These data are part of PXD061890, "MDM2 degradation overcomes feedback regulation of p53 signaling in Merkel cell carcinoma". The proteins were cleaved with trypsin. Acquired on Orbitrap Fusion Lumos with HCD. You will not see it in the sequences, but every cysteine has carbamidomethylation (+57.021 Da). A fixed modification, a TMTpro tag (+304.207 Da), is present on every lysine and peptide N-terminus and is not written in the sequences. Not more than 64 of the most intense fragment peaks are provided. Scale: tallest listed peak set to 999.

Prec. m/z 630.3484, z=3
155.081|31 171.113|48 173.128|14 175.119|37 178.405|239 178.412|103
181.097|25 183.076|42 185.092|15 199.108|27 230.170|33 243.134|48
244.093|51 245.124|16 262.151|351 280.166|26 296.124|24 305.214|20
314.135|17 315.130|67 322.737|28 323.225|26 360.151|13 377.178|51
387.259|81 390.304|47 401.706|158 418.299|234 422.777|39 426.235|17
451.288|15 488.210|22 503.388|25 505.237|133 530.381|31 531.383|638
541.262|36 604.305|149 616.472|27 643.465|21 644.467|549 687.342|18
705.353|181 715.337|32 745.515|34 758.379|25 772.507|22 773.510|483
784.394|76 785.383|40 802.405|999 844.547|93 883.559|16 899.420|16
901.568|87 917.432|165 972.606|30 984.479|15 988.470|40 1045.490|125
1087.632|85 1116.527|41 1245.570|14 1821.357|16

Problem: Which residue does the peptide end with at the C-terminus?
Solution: Residue: arginine (R).

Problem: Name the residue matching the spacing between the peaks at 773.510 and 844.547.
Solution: The difference is 71.037, which corresponds to alanine (A), residue mass 71.037.

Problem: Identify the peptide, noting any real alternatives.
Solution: LLLEAGADPTVQDSR - almost certain, 99%

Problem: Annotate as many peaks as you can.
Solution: internal PT-CO 171.113, y1 175.119, internal PT-H2O 181.097, internal PT 199.108, internal LE 243.134, internal QD 244.093, y2-NH3 245.124, y2 262.151, internal DPT-H2O 296.124, tag ion 305.214, internal DPT 314.135, internal AGAD 315.130, y3-NH3 360.151, y3 377.178, a1 390.304, y7 2+ 401.706, b1 418.299, internal PTVQ 426.235, y4-NH3 488.210, a2 503.388, y4 505.237, b2 531.383, internal PTVQD 541.262, y5 604.305, a3 616.472, b3 644.467, y6-H2O 687.342, y6 705.353, a4 745.515, b4 773.510, y7-H2O 784.394, y7-NH3 785.383, y7 802.405, b5 844.547, b6-H2O 883.559, y8-H2O 899.420, b6 901.568, y8 917.432, b7 972.606, y9 988.470, y10 1045.490, b8 1087.632, y11 1116.527, y12 1245.570

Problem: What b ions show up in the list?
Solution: b1, b2, b3, b4, b5, b6, b7 and b8.

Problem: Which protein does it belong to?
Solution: tRNA endonuclease ANKZF1 (ANKZF1, Q9H8Y5), residues 553 to 567.